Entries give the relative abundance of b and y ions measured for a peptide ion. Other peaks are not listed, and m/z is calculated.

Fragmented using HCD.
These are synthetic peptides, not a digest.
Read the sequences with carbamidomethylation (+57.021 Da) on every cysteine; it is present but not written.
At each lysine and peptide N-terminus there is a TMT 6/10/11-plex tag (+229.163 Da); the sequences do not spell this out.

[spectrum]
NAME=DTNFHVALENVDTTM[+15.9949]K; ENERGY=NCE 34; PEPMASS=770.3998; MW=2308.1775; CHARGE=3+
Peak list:
1366.708;20 = y10
1295.671;20 = y9
1182.587;40 = y8
1127.605;20 = b8
1053.545;60 = y7
1014.521;40 = b7
943.484;70 = b6
939.502;50 = y6
844.415;150 = b5
843.420;20 = b13^2+
840.433;180 = y5
792.896;60 = b12^2+
735.383;120 = b11^2+
725.406;120 = y4
707.356;450 = b4
685.849;250 = b10^2+
628.827;230 = b9^2+
624.359;70 = y3
564.306;220 = b8^2+
560.288;90 = b3
527.276;20 = y7^2+
523.311;50 = y2
507.764;769 = b7^2+
472.245;519 = b6^2+
422.711;999 = b5^2+
376.276;130 = y1
345.197;30 = b1
312.683;10 = y3^2+

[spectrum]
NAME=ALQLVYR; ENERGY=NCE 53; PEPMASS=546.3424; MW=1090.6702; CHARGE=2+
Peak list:
791.477;10 = y6
678.393;20 = y5
655.434;100 = b4
550.335;40 = y4
542.350;999 = b3
437.251;50 = y3
414.291;989 = b2
338.182;120 = y2
301.207;949 = b1
175.119;789 = y1

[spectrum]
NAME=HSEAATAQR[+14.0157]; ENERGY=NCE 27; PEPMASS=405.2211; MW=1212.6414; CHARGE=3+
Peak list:
760.395;40 = y7
725.378;120 = b5
654.341;210 = b4
631.352;420 = y6
583.304;280 = b3
560.315;500 = y5
489.278;889 = y4
454.261;150 = b2
413.716;60 = b6^2+
388.230;559 = y3
367.229;380 = b1
363.193;180 = b5^2+
327.674;999 = b4^2+
317.193;200 = y2
292.156;889 = b3^2+
280.661;40 = y5^2+
245.143;150 = y4^2+
227.634;160 = b2^2+
189.135;140 = y1
184.118;80 = b1^2+

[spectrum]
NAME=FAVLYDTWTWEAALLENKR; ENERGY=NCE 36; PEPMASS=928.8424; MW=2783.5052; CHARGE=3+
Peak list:
1458.827;333 = y10
1326.693;266 = b9
1272.747;799 = y9
1225.646;266 = b8
1143.705;932 = y8
1119.591;266 = y16^2+
1063.049;266 = y15^2+
1039.566;666 = b7
1001.630;333 = y6
981.518;333 = y14^2+
938.518;932 = b6
823.492;333 = b5
780.441;266 = y11^2+
775.462;266 = y4
729.917;333 = y10^2+
660.428;866 = b4
646.420;266 = y3
572.356;400 = y8^2+
547.344;999 = b3
536.837;266 = y7^2+
448.276;799 = b2
377.239;733 = b1
323.714;466 = y3^2+
175.119;400 = y1

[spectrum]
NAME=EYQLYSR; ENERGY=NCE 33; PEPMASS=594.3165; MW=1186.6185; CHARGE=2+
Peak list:
1013.514;250 = b6
926.482;375 = b5
829.420;375 = y6
763.419;749 = b4
650.335;874 = b3
522.276;250 = b2
359.213;749 = b1
175.119;999 = y1